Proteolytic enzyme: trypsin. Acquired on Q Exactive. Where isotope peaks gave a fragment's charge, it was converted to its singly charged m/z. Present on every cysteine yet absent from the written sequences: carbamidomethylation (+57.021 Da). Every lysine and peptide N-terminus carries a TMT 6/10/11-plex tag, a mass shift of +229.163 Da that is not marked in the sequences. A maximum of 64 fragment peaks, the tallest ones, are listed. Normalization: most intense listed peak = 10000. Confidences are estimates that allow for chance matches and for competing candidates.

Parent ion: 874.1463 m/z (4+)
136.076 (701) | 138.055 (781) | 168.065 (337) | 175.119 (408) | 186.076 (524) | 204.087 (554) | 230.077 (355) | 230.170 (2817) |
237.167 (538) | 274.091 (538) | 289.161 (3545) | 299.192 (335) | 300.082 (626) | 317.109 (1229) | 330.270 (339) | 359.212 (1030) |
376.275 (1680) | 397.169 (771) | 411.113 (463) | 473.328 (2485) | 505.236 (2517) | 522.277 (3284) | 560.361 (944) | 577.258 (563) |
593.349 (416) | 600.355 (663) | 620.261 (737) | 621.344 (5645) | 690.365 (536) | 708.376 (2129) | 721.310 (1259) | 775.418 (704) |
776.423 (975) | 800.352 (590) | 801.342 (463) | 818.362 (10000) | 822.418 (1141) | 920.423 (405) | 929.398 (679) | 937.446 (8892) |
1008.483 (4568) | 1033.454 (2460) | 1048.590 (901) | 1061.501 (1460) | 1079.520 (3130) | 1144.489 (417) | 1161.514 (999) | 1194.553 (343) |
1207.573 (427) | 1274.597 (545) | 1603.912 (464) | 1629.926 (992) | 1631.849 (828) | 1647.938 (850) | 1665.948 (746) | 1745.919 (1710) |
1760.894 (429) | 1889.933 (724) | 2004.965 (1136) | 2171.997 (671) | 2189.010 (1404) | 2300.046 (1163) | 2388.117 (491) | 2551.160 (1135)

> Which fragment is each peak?
Imm-Y = 136.076, y1 = 175.119, int(ND) = 230.077, cleaved tag = 230.170, y3 = 289.161, int(SND) = 317.109, b1 = 359.212, y5 = 505.236, b2 = 522.277, a3 = 593.349, y6 = 620.261, b3 = 621.344, b4-18 = 690.365, b4 = 708.376, y7 = 721.310, y8-18 = 800.352, y8-17 = 801.342, y8 = 818.362, b5 = 822.418, b6-17 = 920.423, y23^3+ = 929.398, b6 = 937.446, b7 = 1008.483, y10 = 1033.454, b8-18 = 1061.501, b8 = 1079.520, y11-17 = 1144.489, y11 = 1161.514, y20-98^2+ = 1194.553, b9 = 1207.573, y12 = 1274.597, y13 = 1631.849, y14 = 1760.894, y15 = 1889.933, y16 = 2004.965, y18-98 = 2189.010, y20-98 = 2388.117

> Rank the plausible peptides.
* EYVSNDAAQS[Phospho]DDEEKLQSQPTDTDGGR (99%)

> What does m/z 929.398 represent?
m/z 929.398 is assigned as y23^3+, that is, the last 23 residues (NDAAQSDDEEKLQSQPTDTDGGR), charge 3+.

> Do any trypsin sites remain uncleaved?
1, after K15.

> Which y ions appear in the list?
y1, y3, y5, y6, y7, y8, y10, y11, y12, y13, y14, y15, y16 and y23.